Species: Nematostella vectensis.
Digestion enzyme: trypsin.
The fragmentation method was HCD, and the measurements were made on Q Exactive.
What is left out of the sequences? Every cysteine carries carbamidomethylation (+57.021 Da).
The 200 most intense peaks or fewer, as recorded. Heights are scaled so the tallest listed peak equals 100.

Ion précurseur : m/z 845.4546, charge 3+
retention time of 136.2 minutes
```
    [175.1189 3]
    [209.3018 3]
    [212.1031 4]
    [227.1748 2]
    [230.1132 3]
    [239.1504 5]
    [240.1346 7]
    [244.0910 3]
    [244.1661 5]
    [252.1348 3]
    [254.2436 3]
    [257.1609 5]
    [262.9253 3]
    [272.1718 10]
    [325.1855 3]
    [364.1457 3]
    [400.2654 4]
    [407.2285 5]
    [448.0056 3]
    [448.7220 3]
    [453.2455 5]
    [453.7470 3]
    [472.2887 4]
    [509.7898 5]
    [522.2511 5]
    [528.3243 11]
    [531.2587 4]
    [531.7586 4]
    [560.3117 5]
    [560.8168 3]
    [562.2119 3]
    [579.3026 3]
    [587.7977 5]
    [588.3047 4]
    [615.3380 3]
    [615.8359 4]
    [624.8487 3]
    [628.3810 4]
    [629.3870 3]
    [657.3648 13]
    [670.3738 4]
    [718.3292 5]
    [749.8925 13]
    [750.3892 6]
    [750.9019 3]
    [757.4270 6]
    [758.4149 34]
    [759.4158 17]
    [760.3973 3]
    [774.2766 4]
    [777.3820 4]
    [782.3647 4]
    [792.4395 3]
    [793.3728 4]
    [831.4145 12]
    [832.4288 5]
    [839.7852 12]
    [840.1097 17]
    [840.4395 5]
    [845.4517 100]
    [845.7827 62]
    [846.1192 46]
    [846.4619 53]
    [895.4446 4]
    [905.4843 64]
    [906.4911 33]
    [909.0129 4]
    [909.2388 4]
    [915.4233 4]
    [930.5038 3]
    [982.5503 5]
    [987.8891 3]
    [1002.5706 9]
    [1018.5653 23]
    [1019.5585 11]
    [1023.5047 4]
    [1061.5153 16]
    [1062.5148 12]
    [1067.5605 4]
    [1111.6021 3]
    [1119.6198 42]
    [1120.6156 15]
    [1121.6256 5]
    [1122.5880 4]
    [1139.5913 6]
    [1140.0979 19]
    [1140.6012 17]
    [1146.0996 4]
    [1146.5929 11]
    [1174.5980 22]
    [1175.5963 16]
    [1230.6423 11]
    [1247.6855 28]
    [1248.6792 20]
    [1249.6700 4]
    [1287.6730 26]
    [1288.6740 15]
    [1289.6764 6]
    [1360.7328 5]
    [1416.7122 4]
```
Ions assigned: 244.17: y2 | 400.27: y3 | 528.32: y4 | 657.36: y5 | 758.41: y6 | 905.48: y7 | 453.25: y7++ | 1018.57: y8 | 509.79: y8++ | 1119.62: y9 | 560.31: y9++ | 1247.69: y10 | 1360.73: y11 | 909.01: y15++ | 982.55: y16++ | 1139.59: y19++ | 257.16: b2 | 718.33: b6 | 831.41: b7 | 1061.52: b9 | 531.26: b9++ | 1174.60: b10 | 587.80: b10++ | 1287.67: b11 | 1146.10: b19++ | 1230.64: y10-NH3 | 615.34: y10-H2O++ | 615.84: y10-NH3++ | 239.15: b2-H2O | 240.13: b2-NH3 | 915.42: b8-NH3 | 522.25: b9-H2O++ | 749.89: b13-H2O++ | 930.50: b16-H2O++ | 1146.59: a10 | 839.79: precursor-NH3+++ | 845.45: precursor+++ | 212.10: internal QT-H2O | 227.17: internal LI | 230.11: internal QT | 453.75: y7++ isotope | 531.76: b9++ isotope | 560.82: y9++ isotope | 588.30: b10++ isotope | 750.39: b13-H2O++ isotope | 759.42: y6 isotope | 845.78: precursor+++ isotope | 846.12: precursor+++ 2nd isotope | 906.49: y7 isotope | 1062.51: b9 isotope | 1120.62: y9 isotope | 1121.63: y9 2nd isotope | 1175.60: b10 isotope | 1248.68: y10 isotope | 1288.67: b11 isotope | 1289.68: b11 2nd isotope
Best candidate: KQGPCFLTELIQTIFTEQRPK, probability 0.99
Theoretical neutral mass: 2533.3363 Da
Share of listed intensity explained: 75%
Bond coverage: 15 of 20
Protein: Vitellogenin (NEMVEDRAFT_v1g205229, A7S177)
Location: 419-439
Measured neutral mass: 2533.342 Da
Termini: one end was not made by the enzyme